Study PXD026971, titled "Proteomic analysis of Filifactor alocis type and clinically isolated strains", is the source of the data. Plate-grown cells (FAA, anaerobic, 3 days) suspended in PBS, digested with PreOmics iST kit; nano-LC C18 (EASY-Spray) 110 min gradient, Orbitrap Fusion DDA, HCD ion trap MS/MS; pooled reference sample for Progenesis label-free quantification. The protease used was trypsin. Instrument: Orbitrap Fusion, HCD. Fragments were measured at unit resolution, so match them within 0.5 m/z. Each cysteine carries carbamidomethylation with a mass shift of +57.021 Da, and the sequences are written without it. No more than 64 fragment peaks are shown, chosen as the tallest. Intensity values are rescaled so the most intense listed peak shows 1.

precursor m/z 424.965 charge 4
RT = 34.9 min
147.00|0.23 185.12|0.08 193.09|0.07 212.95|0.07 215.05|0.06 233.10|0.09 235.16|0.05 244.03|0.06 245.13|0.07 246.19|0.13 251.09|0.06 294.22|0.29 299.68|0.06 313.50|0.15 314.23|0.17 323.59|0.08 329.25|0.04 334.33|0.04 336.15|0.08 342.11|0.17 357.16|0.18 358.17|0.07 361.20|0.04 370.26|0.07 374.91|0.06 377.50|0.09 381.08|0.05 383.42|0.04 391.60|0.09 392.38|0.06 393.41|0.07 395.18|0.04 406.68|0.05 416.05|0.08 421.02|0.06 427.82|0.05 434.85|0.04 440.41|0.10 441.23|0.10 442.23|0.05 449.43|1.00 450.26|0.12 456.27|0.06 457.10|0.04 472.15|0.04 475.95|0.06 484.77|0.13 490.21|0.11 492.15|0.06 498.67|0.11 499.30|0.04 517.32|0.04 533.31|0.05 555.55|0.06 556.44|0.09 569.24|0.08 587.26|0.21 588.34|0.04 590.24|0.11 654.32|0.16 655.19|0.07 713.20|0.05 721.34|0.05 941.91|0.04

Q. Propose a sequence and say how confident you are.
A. {"GGVRFHQDVNPDEVK": "secure, 99%"}

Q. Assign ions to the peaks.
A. 147.00 -> y1, 246.19 -> y2, 357.16 -> y3-H2O, 370.26 -> b4, 391.60 -> b7++ or y7-H2O++, 440.41 -> b8-H2O++, 449.43 -> b8++, 484.77 -> b13+++, 490.21 -> y4, 498.67 -> b9++, 517.32 -> b5, 569.24 -> y5-H2O, 587.26 -> y5, 588.34 -> y5 M+1, 654.32 -> b6, 655.19 -> b6 M+1

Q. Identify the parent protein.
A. Glutamate dehydrogenase (gluD, D6GU59), residues 71 to 85.